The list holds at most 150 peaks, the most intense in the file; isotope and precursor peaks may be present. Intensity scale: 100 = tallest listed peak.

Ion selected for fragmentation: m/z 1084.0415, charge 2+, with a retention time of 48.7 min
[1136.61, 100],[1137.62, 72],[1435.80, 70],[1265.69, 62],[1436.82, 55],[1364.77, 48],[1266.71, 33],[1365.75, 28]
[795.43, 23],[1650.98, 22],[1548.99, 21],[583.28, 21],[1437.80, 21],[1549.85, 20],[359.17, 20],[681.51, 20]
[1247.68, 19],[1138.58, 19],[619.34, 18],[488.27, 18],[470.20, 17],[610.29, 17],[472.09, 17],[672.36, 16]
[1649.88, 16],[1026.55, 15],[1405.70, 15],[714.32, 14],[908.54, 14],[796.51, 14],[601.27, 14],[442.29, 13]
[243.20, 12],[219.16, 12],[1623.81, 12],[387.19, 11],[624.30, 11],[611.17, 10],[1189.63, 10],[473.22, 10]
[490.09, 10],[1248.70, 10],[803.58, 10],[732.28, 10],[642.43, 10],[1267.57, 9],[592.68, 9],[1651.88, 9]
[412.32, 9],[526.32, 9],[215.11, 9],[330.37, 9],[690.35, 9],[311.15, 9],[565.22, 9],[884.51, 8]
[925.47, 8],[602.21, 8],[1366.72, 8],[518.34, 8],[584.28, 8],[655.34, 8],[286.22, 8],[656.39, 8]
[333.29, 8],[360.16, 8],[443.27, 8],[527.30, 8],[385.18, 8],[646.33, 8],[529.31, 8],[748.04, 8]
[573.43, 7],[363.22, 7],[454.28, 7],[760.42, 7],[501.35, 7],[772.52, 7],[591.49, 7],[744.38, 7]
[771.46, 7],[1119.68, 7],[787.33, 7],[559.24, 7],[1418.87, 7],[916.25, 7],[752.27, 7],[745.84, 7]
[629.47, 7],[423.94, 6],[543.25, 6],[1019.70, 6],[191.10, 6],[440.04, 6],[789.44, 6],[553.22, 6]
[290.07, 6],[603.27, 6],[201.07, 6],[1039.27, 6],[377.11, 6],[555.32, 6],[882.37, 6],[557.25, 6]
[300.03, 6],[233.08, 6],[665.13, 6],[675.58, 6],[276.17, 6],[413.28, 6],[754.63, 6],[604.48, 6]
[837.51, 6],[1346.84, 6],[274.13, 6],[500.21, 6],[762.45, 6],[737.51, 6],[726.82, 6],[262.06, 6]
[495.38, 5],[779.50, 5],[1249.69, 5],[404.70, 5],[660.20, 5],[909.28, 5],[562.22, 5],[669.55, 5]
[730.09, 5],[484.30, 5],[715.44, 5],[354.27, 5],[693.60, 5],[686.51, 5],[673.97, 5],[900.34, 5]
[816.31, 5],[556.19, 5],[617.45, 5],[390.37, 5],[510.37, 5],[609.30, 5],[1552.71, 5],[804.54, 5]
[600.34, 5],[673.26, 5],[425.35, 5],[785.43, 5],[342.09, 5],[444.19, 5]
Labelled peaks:
y3+ +SVK 333.29
y6+ +GGY 610.29
y7+ +A 681.51
y8+ +N 795.43
y9+ +I 908.54
y11+ +PM 1136.61
y12+ +E 1265.69
y13+ +V 1364.77
y14+ +A 1435.80
y15+ +I 1548.99
y16+ +T 1649.88
b2+ +LE 243.20
b3+ +S 330.37
b4+ +G 387.19
b5+ +M 518.34
b6+ +T 619.34
b7+ +I 732.28
b8+ +A 803.58
y11-NH3+ 1119.68
y12-H2O+ 1247.68
b5-H2O+ 500.21
b6-H2O+ 601.27
b7-H2O+ 714.32
b8-H2O+ 785.43
b9-H2O+ 884.51
a2+ 215.11
a4+ 359.17
y8+ iso1 796.51
b8+ iso1 804.54
y11+ iso1 1137.62
y12+ iso1 1266.71
y13+ iso1 1365.75
y14+ iso1 1436.82
y15+ iso1 1549.85
Proposed peptides:
* LESGMTIAVEPMINAGGYSVK (confidence 99%)
Molecular formula: C94H155N23O31S2; Monoisotopic mass: 2166.0701 Da; Share of listed intensity explained: 47%; Backbone bonds with an ion: 14 of 20; Protein: Methionine aminopeptidase (map, B8I801); Position in protein: 199-219; Taxon: Ruminiclostridium cellulolyticum; Residues the ladder does not order: L1-E2, P11-M12, G16-Y18, S19-K21

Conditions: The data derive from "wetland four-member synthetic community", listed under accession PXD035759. The proteins were cleaved with trypsin. Recorded with HCD fragmentation (instrument: LTQ Orbitrap Elite). Expect fragment mass errors of up to 0.5 m/z.